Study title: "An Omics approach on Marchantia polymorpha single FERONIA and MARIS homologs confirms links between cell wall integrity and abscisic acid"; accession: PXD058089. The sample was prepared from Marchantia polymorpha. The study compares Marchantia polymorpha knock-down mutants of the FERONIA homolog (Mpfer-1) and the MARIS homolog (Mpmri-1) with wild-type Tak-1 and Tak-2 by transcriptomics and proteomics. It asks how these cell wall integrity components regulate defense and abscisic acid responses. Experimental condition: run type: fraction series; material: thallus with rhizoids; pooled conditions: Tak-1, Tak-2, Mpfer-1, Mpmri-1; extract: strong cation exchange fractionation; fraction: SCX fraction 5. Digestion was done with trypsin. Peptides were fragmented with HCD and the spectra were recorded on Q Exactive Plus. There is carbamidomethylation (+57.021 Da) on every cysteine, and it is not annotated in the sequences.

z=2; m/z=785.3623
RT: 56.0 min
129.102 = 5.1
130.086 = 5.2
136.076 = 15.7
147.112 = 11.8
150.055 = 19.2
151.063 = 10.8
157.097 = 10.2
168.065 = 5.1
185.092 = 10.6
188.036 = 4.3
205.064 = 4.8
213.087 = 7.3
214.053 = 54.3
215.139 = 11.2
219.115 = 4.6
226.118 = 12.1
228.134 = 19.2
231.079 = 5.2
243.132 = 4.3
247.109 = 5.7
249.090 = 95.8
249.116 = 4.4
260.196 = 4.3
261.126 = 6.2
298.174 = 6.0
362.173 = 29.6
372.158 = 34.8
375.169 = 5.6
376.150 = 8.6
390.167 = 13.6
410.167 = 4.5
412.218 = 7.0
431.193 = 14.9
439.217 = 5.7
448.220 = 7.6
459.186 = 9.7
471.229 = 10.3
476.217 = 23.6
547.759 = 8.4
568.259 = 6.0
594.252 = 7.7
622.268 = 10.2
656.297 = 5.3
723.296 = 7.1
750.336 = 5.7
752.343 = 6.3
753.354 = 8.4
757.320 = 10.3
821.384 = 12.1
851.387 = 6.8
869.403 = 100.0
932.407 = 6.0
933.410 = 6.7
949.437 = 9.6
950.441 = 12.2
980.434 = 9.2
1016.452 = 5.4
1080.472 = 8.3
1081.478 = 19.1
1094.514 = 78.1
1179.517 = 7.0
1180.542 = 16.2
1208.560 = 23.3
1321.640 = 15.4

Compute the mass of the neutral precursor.
In daltons, 1568.710, from (m/z − 1.00728) × 2.

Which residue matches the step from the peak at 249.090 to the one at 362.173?
Measured gap 113.083 versus residue mass 113.084: a match to leucine or isoleucine (L/I).

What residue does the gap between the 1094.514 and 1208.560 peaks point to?
A gap of 114.046 fits asparagine (N), residue mass 114.043.

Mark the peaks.
y1 147.11 | y3 439.22 | y4 568.26 | y7 869.40 | y9 1094.51 | y9++ 547.76 | y10 1208.56 | y11 1321.64 | b2 249.09 | b3 362.17 | b4 476.22 | y1-H2O 129.10 | y1-NH3 130.09 | y7-H2O 851.39 | y8-NH3 980.43 | b2-CH4SO 185.09 | b2-H2O 231.08 | b3-CH4SO 298.17 | b4-CH4SO 412.22 | b4-NH3 459.19 | a4 448.22 | PQ internal 226.12 | IN internal 228.13 | M[Oxidation]I internal 261.13 | M[Oxidation]IN internal 375.17 | PGFE internal 431.19 | PGFEY internal 594.25 | PGFEYE internal 723.30 | imm Y 136.08

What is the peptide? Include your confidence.
TM[Oxidation]INPQPGFEYEK
Reliability: highly likely, 90%
Next best: none found

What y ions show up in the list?
y1, y3, y4, y7, y9, y10 and y11.

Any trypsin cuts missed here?
No missed cleavages.

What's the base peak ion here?
The ion y7 gives the peak at m/z 869.403; it corresponds to the last 7 residues (PGFEYEK), charge 1+.

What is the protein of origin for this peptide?
Delta(24)-sterol reductase (AXG93_3544s1030, A0A176VRE0), residues 434 to 446.